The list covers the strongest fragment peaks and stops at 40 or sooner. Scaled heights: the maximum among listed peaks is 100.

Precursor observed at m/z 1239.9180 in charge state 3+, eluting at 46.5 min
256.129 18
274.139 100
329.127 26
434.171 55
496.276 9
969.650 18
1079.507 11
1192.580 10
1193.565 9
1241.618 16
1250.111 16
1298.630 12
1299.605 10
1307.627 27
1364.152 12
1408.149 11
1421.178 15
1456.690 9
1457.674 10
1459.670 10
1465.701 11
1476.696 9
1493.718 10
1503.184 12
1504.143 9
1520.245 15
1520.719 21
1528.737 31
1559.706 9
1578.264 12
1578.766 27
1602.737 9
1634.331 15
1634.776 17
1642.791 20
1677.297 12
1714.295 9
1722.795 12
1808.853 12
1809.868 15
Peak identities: no ion series assigned
Likeliest peptide: not identified

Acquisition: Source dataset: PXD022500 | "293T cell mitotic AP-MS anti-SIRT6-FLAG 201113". This one is from Homo sapiens. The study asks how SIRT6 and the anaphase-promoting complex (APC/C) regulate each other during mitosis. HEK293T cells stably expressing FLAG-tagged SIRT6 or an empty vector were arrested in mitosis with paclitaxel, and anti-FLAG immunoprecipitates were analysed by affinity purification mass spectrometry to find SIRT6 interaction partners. Experimental condition: strain: HEK293T; material: cells; treatment: paclitaxel (mitotic arrest); time: mitosis; medium: DMEM with 10% fetal bovine serum; extract: anti-FLAG immunoprecipitation, in-gel digest. Digestion: trypsin. The mass spectrometer used was Q Exactive HF, with HCD as the fragmentation method.